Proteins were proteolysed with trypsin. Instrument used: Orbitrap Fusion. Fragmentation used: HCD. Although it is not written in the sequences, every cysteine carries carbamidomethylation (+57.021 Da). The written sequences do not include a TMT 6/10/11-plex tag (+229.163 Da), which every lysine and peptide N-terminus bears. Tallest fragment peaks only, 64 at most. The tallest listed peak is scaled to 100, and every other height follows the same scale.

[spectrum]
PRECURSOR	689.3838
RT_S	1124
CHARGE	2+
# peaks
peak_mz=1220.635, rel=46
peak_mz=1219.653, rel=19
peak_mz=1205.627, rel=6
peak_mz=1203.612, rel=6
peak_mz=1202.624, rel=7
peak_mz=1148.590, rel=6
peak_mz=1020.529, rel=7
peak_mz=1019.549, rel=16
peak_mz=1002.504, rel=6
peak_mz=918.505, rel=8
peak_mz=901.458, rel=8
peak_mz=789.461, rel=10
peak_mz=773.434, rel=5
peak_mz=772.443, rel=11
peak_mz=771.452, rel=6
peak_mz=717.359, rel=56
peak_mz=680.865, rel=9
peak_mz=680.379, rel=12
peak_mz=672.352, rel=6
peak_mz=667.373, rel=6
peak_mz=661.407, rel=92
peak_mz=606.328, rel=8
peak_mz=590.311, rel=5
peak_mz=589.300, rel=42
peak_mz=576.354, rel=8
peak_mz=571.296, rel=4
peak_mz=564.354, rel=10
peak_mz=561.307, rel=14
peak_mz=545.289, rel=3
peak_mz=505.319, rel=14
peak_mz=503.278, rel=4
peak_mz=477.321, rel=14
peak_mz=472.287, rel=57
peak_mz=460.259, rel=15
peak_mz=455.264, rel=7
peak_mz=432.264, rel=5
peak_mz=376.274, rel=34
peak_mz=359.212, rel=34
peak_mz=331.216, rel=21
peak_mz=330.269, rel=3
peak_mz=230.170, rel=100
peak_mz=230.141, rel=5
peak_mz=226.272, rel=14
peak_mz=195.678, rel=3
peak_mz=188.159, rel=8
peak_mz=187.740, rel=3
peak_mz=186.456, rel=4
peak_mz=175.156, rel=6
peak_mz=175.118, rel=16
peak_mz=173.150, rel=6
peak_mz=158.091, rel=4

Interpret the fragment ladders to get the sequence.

The precursor appears at m/z 689.3838 with charge 2+; its neutral mass is 1376.753 Da.

y series from the C-terminal end, starting value H2O + H+ (19.018):
y1 376.274: +357.256 = K(+229.16)
y2 477.321: +101.047 = T
y3 564.354: +87.033 = S
y4 661.407: +97.053 = P
y5 789.461: +128.054 = Q
y6 918.505: +129.044 = E
y7 1019.549: +101.044 = T
Final y -> MH+: 358.21 = E with the terminal +229.16

b series, N-terminal residue first, counted from a proton (1.007):
b1 359.212: +358.205 = E with the terminal +229.16
b2 460.259: +101.047 = T
b3 589.300: +129.041 = E
b4 717.359: +128.059 = Q

Answer: the peptide is ETEQPSTK, with calculated mass 1376.755 Da.

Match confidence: 0.99
Assignments: 230.17 = intact tag | 331.22 = a1 | 359.21 = b1 | 376.27 = y1 | 432.26 = a2 | 460.26 = b2 | 477.32 = y2 | 561.31 = a3 | 564.35 = y3 | 571.30 = b3-H2O | 589.30 = b3 | 661.41 = y4 | 680.38 = p-H2O^2 | 680.87 = p-NH3^2 | 717.36 = b4 | 771.45 = y5-H2O | 772.44 = y5-NH3 | 789.46 = y5 | 918.51 = y6 | 1019.55 = y7